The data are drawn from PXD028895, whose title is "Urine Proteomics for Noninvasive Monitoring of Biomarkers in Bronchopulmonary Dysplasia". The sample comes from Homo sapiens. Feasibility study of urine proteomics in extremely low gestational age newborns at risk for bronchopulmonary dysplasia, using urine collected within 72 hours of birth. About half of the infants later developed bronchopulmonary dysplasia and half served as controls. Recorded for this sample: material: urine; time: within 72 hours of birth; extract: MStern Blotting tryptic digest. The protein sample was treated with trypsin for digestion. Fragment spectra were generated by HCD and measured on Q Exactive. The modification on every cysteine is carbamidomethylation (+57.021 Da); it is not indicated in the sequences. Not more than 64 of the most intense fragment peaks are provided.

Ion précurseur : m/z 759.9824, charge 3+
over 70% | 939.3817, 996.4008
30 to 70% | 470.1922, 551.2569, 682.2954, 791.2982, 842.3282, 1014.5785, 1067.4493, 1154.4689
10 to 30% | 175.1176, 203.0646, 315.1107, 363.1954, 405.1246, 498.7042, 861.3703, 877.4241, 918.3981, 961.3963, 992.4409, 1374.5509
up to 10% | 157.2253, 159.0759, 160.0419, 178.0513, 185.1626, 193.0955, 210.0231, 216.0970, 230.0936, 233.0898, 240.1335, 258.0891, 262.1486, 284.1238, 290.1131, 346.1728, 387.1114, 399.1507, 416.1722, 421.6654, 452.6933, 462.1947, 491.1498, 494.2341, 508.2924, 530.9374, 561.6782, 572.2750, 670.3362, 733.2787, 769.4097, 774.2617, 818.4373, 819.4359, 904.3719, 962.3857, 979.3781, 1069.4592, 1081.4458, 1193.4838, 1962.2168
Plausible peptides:
* (+43.01)-KEDSCQLGYSAGPCMGMTSR: good, 90%
Molecular formula: C89H144N28O34S4
Explained intensity: 77%
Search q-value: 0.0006
Organism: Homo sapiens
Stretches of unproven order: K1-D3, S4-Q6
Fragment ions:
159.0759  internal SA
175.1176  y1+
203.0646  internal DS
216.0970  internal SAG
230.0936  internal PC-CO
258.0891  internal PC
262.1486  y2+
284.1238  b2-NH3+
290.1131  internal GMT
315.1107  internal GPC
346.1728  y3-NH3+
363.1954  y3+
399.1507  b3-NH3+
416.1722  b3+
421.6654  y7++
452.6933  b7++
470.1922  y8++
491.1498  internal DSCQ
494.2341  y4+
498.7042  y9++
551.2569  y5+
682.2954  y6+
774.2617  b6-NH3+
791.2982  b6+
842.3282  y7+
904.3719  b7+
939.3817  y8+
961.3963  b8+
979.3781  y9-NH3+
996.4008  y9+
1067.4493  y10+
1154.4689  y11+
1193.4838  b10-H2O+
1374.5509  y13+